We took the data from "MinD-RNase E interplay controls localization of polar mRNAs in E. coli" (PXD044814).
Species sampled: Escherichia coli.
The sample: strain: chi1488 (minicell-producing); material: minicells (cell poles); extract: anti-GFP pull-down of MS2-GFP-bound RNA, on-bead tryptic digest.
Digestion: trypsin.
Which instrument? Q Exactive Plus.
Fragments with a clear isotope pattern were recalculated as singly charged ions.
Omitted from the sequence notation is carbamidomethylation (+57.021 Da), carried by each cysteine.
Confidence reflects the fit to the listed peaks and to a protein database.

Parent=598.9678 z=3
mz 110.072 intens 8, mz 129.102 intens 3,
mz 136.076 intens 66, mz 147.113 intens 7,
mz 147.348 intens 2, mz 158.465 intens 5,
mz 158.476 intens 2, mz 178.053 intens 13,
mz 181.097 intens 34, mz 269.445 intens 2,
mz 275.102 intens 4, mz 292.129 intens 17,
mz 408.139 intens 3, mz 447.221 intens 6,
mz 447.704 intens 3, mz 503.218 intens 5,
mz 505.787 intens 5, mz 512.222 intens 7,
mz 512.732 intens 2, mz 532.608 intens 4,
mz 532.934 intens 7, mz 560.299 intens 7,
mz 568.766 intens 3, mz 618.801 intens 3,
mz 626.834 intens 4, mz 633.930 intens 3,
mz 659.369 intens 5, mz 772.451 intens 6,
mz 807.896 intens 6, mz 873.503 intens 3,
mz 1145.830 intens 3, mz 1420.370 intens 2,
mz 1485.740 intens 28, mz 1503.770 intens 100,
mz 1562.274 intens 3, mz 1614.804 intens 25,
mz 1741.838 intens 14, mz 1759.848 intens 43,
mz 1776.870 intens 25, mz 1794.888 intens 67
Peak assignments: {"imm. H": 110.072, "y1-H2O": 129.102, "imm. Y": 136.076, "y1": 147.113, "b2-NH3": 275.102, "b2": 292.129, "y4": 447.221, "b10-H2O^2": 503.218, "y9^2": 505.787, "b10^2": 512.222, "y5": 560.299, "b11^2": 568.766, "y12^2": 626.834, "y6": 659.369, "y7": 772.451, "y16-NH3^2": 807.896, "y8": 873.503, "y15-H2O": 1485.740, "y15": 1503.770, "y16-NH3": 1614.804, "precursor": 1794.888}
Peptide call: YQGGHNAGHTLVINGEK
Conf.: very high
Could also be: n/a
PTMs: none
Theoretical neutral mass: 1793.8809 Da
Precursor mass error: +0.4 ppm
Cleavages seen: 9 of 16
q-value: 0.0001
Protein: Adenylosuccinate synthetase (purA, P0A7D6)
Stretches of unproven order: Y1-Q2, G3-H5, N6-G8, N14-E16